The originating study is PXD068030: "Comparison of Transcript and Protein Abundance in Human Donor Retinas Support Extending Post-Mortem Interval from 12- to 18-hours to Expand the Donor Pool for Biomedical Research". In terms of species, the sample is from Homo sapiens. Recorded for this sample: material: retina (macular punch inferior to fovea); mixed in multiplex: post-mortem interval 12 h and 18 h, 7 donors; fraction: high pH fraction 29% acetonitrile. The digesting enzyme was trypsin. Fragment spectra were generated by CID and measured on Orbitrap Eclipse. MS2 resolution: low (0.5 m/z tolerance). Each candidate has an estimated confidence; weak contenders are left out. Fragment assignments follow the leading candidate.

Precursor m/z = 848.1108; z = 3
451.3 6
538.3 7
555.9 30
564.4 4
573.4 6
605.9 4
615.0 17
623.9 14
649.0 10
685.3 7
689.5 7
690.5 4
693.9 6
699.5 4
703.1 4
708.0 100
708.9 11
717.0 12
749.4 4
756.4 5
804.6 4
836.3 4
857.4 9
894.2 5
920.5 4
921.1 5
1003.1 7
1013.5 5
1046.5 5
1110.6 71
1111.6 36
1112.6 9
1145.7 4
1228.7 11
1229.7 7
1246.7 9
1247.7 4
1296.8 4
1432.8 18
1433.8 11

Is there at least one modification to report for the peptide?
Yes. Modification entry: a TMTpro tag on the N-terminus.

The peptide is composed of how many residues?
A total of 20 residues.

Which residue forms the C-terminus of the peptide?
Arginine, written R.

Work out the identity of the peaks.
  451.3 y3 +EFR
  538.3 y4 +S
  685.3 y5 +F
  756.4 y6 +A
  857.4 y7 +T
  1013.5 y9 +GV
  1110.6 y10 +P
  555.9 y10++
  1296.8 y11 +W
  649.0 y11++
  699.5 y12++ +T
  689.5 b4
  1145.7 b8
  573.4 b8++
  1246.7 b9 +T
  623.9 b9++
  1432.8 b10 +W
  717.0 b10++
  894.2 b14++
  1003.1 b16++ +AF
  1046.5 b17++ +S
  1228.7 b9-H2O
  708.0 b10-H2O++
  920.5 b15-H2O++
  1111.6 y10 iso1
  1229.7 b9-H2O iso1
  1247.7 b9 iso1
  1433.8 b10 iso1

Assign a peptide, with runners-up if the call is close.
[+304.2071]-LLGTPTEETWPGVTAFSEFR - 99%